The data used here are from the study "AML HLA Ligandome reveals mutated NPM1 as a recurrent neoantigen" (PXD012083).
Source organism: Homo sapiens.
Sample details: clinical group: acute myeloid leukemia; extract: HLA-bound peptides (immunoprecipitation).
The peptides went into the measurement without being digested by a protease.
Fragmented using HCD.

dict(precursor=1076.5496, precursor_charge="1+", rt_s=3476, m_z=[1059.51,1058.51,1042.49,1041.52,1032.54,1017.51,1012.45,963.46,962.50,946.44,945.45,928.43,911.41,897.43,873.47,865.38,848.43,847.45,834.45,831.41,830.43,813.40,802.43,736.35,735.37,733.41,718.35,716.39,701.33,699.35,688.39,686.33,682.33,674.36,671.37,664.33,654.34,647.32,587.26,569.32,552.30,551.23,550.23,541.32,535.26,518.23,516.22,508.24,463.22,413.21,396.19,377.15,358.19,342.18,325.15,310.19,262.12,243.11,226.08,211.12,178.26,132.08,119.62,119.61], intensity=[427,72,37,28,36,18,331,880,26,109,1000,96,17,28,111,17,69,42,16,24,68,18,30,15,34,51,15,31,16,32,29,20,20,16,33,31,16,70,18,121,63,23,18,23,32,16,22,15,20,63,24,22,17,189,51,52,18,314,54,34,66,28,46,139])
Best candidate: NQVARFNDL
Probability: 99%
Chemical formula: C46H73N15O15; Mass error: +1.2 ppm; Share of listed intensity explained: 41%; Bond coverage: 7 of 8; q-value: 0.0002; Neutral mass: 1075.542 Da; Order not fixed by the main ion series: N1-Q2
Ion assignments:
- b2, 243.11
- int FN, 262.12
- b3, 342.18
- int FND, 377.15
- b4-NH3, 396.19
- b4, 413.21
- y4, 508.24
- a5, 541.32
- b5, 569.32
- y5-NH3, 647.32
- a6, 688.39
- b6-NH3, 699.35
- b6, 716.39
- y6-NH3, 718.35
- y6, 735.37
- a7, 802.43
- b7-NH3, 813.40
- b7, 830.43
- y7, 834.45
- b8-NH3, 928.43
- b8, 945.45